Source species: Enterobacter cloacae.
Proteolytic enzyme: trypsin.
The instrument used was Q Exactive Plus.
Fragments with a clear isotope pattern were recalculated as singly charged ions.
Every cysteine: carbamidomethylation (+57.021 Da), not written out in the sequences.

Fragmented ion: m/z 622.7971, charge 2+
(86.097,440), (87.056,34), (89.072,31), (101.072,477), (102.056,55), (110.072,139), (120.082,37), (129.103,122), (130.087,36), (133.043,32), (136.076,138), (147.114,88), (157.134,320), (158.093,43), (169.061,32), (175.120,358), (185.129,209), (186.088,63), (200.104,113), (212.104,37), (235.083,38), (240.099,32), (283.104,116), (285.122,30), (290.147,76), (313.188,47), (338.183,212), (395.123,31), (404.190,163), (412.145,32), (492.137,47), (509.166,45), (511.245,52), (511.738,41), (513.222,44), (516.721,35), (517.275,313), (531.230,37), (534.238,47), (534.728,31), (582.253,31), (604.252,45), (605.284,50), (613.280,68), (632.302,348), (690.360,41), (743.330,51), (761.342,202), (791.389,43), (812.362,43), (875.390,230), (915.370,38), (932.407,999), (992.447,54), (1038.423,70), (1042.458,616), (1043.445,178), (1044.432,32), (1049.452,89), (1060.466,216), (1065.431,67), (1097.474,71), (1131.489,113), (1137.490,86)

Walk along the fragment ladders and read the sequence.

The 2+ precursor ion, m/z 622.7971, has neutral mass 1243.580 Da.

y series, read from the C-terminus, beginning at water plus a proton (19.018):
y1 175.120: +156.102 = R
y2 290.147: +115.027 = D
y3 404.190: +114.043 = N
y4 517.275: +113.085 = L/I
y5 632.302: +115.027 = D
y6 761.342: +129.040 = E
y7 875.390: +114.048 = N
y8 932.407: +57.017 = G
y9 1060.466: +128.059 = Q
Taking the last y ion from MH+ leaves 184.12 = a gap consistent with A + L/I

Reading the b ions from the N-terminus, with a proton (1.007) as the start:
b2 185.129: +184.122 = a gap consistent with A + L/I
b3 313.188: +128.059 = Q

These steps get as far as <gap 184.122>QGNEDLNDR, leaving the gaps open. L stands for leucine or isoleucine, which have the same mass.

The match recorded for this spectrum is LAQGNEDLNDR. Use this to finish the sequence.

LA weighs 184.121, for the gap of 184.122.
Peptide mass: 1243.579 Da (calculated).

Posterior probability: 99%
Labelled peaks:
imm. L/I 86.097
imm. N 87.056
imm. Q 101.072
imm. E 102.056
a_2 157.134
y_1-NH3 158.093
y_1 175.120
b_2 185.129
int. QG 186.088
int. AQ 200.104
y_2 290.147
b_3 313.188
y_3 404.190
y_4 517.275
y_5 632.302
y_6-H2O 743.330
y_6 761.342
y_7 875.390
y_8 932.407
y_9-H2O 1042.458
y_9-NH3 1043.445
y_9 1060.466